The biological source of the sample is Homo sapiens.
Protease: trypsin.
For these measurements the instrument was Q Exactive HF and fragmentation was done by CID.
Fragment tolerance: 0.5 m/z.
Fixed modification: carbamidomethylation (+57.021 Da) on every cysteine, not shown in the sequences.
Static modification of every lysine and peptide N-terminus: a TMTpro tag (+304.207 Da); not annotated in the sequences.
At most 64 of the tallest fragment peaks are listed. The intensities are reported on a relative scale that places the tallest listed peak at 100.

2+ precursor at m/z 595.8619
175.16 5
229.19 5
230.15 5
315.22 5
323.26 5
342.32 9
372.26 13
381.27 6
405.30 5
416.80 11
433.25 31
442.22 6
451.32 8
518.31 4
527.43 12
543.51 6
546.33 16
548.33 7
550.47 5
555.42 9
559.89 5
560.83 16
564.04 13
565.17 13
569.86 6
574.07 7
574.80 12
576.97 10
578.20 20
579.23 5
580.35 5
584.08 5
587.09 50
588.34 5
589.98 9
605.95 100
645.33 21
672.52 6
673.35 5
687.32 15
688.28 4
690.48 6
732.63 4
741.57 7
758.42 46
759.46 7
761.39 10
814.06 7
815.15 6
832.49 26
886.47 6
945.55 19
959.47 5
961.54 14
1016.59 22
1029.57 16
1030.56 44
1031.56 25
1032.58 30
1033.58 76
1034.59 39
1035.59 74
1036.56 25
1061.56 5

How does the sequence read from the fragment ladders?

The neutral mass calculated from the precursor m/z 595.8619 and charge 2+ is 1189.709 Da.

With water plus a proton (19.018) as the starting point, the y ladder from the C-terminus reads:
y1 175.16: +156.14 = R
y(n) 588.34: +413.18 = unidentified residues
y(n) 645.33: +56.99 = G
y(n) 758.42: +113.09 = L/I
Spacing between the final y ion and MH+: 432.30 = Q with the terminal +304.21

b series, read from the N-terminus, beginning at a proton (1.007):
b1 433.25: +432.24 = Q with the terminal +304.21
b2 546.33: +113.08 = L/I
b4 690.48: +144.15 = tentatively G + S, order unknown
b5 761.39: +70.91 = A
b6 832.49: +71.10 = A
b7 945.55: +113.06 = L/I
b8 1016.59: +71.04 = A
Beyond the last b ion, up to the whole peptide (MH+, less water): 156.12 = R

From b 690.48, y 588.34 and the neutral mass: 87.10 = S

Match = QLGSAALAR, mass (calc.) = 1189.710 Da. Caveat: nothing in these steps tells L from I.

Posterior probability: 0.99
Ion assignments:
- y1, 175.16
- y2-NH3, 229.19
- y7^2, 323.26
- a1, 405.30
- b1, 433.25
- a2, 518.31
- b2, 546.33
- precursor-H2O^2, 587.09
- y6, 588.34
- y7, 645.33
- b4-H2O, 672.52
- b4, 690.48
- y8, 758.42
- y8+i, 759.46
- b5, 761.39
- b6, 832.49
- b7, 945.55
- b8, 1016.59